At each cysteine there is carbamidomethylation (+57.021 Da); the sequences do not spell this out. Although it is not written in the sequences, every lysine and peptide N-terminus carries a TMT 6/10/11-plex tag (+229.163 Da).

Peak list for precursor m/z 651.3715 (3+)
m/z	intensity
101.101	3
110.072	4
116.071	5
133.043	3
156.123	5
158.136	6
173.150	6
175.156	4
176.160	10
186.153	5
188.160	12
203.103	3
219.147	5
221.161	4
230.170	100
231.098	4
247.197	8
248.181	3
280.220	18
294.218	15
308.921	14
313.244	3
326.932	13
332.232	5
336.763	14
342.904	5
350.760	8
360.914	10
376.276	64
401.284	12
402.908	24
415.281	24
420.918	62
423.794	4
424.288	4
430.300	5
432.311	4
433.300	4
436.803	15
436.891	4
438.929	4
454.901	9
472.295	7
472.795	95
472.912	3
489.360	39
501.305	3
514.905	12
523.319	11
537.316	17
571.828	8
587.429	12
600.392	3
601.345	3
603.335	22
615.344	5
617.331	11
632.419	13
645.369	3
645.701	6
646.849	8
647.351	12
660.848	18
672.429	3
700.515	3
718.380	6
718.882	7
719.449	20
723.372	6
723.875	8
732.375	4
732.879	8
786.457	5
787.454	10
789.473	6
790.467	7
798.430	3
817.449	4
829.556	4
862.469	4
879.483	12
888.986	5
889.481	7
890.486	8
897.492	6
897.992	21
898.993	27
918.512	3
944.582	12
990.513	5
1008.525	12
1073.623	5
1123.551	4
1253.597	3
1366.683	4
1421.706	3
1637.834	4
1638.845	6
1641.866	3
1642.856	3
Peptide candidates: {"KLEDECTELK": "99%"}
Molecular formula: C76[13C]12H149N16[15N]3O27S
Calculated mass: 1951.0905 Da
Intensity explained: 45%
Backbone bonds with an ion: 8 of 9
Organism: Mus musculus
Observed mass: 1951.093 Da
Fragment annotation: 376.276 y1; 489.360 y2; 719.449 y4; 879.483 y5; 1008.525 y6; 1123.551 y7; 587.429 b1; 294.218 b1^2; 700.515 b2; 350.760 b2^2; 829.556 b3; 415.281 b3^2; 944.582 b4; 472.795 b4^2; 1073.623 b5; 537.316 b5^2; 617.331 b6^2; 732.375 b8^2; 600.392 y3-H2O; 990.513 y6-H2O; 723.372 b8-H2O^2; 645.369 prec-H2O^3; 645.701 prec-NH3^3; 133.043 immonium C(cam); 230.170 cleaved tag; 723.875 b8-H2O^2 13C

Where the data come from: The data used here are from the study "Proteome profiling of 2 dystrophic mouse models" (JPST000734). The sample was prepared from Mus musculus. Sample details: strain: C57BL/6 background; material: tibialis anterior muscle; health: mixed: healthy and Duchenne muscular dystrophy models; time: 16 weeks of age; multiplexed genotypes: wild type, mdx, mdx52 (3 mice each); fraction: IEF fraction 64. Enzymatic digestion was performed using trypsin. For these measurements the instrument was Q Exactive and fragmentation was done by HCD.